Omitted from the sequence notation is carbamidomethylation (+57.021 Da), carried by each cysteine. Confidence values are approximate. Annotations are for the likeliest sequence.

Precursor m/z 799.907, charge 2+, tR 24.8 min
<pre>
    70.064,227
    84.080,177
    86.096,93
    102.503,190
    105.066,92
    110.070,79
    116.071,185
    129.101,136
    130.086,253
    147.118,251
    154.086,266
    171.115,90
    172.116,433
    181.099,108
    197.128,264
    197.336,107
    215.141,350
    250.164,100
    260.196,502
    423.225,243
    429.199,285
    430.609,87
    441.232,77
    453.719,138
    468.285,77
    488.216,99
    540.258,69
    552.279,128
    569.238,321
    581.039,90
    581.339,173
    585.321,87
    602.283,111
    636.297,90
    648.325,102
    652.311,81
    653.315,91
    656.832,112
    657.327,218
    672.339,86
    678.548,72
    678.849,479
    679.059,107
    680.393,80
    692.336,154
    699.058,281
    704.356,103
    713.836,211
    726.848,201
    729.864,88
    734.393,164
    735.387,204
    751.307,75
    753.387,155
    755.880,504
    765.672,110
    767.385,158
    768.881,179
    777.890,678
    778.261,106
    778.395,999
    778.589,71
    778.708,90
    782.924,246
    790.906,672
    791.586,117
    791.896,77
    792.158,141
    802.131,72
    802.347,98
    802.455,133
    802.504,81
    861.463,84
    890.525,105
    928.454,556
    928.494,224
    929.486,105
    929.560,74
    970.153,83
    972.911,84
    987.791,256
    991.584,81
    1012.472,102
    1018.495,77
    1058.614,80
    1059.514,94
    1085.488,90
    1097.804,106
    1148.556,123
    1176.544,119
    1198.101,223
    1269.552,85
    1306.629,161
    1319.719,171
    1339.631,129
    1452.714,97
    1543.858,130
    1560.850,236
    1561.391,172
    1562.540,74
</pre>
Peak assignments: P immonium = 70.064, K-NH3 immonium = 84.080, L/I immonium = 86.096, y1-H2O = 129.101, y1-NH3 = 130.086, a2 = 215.141, y2 = 260.196, b4-H2O = 423.225, b4 = 441.232, int. PLVSA = 468.285, y5 = 581.339, y12^2 = 678.849, y6 = 680.393, y13^2 = 735.387, precursor-H2O^2 = 790.906, y8 = 890.525, y9 = 991.584, b9 = 1018.495, a11 = 1148.556, b11 = 1176.544, b12 = 1339.631, b13 = 1452.714
Top candidate: ELPTETPLVSAYLK with a potassium ion in place of a proton (+37.956 Da); the site is not settled
Confidence: high, 90%
Measured neutral mass: 1597.799 Da

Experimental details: Cleavage enzyme: trypsin. Fragmentation | CID.